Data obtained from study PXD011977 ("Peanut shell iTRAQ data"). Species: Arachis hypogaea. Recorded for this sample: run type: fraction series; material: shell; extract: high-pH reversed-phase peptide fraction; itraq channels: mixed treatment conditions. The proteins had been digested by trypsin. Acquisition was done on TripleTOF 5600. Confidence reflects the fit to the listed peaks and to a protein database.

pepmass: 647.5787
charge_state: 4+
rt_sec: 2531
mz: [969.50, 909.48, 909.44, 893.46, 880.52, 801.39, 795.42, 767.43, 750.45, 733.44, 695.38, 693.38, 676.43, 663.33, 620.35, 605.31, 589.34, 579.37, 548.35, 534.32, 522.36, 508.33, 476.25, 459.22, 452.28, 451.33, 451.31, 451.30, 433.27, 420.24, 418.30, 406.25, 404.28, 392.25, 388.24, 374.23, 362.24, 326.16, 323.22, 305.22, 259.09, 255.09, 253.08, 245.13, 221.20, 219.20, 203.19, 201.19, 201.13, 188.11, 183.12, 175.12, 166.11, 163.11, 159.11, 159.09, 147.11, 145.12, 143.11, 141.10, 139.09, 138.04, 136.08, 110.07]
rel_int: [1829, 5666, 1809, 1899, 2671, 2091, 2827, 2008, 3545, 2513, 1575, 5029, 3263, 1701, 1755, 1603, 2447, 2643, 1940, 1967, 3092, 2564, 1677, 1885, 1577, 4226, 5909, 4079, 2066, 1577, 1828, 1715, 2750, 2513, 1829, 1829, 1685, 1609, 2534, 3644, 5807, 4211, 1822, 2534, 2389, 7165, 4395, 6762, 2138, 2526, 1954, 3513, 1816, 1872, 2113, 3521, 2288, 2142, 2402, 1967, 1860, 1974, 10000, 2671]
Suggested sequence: [iTRAQ8plex]-TQNFGGLGDGIDDIFGPGAK[iTRAQ8plex]
Est. probability: 0.90
Elemental formula: C101[13C]14H179N29[15N]2O36
Precursor mass error: -26.3 ppm
Share of listed intensity explained: 18%
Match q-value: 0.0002
Observed mass: 2586.286 Da
Peak labels: b1 = 406.25; y1 = 451.31; y2 = 522.36; b2 = 534.32; y3 = 579.37; y4 = 676.43; a4 = 767.43; b4 = 795.42; y6 = 880.52; b6 = 909.48